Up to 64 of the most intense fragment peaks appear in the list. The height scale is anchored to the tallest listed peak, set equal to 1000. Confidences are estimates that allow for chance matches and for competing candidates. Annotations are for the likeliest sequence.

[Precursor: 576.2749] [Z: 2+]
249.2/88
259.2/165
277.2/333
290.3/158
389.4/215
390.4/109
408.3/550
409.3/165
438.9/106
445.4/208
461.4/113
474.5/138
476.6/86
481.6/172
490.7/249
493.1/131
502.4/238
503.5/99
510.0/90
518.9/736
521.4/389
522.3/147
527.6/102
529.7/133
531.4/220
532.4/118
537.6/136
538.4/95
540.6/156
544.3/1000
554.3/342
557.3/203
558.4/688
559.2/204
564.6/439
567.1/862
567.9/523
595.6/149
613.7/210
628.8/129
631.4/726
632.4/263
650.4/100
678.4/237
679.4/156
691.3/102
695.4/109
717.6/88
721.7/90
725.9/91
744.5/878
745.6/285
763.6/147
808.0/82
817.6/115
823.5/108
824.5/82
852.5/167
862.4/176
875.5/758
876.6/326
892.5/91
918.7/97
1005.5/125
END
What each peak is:
ion	m/z
a2	249.2
b2	277.2
y2	290.3
y3	389.4
b3	408.3
b3 iso1	409.3
y4	502.4
y4 iso1	503.5
b4	521.4
b4 iso1	522.3
precursor-18^2+	567.1
y5	631.4
y5 iso1	632.4
b5	650.4
y6	744.5
y6 iso1	745.6
y7	875.5
y7 iso1	876.6
Candidate sequences:
#1 M(ox)EMIELVDR (very strong)
Modifications: oxidation on M1 | Calculated mass: 1150.5362 Da | Mass error: -0.9 ppm | Explained intensity: 42% | Order not fixed by the main ion series: M1-E2, D8-R9

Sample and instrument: The study covers Bathymodiolus thermophilus and Bathymodiolus azoricus. The digestion used trypsin. Low-resolution MS/MS; allow 0.5 m/z on fragment masses.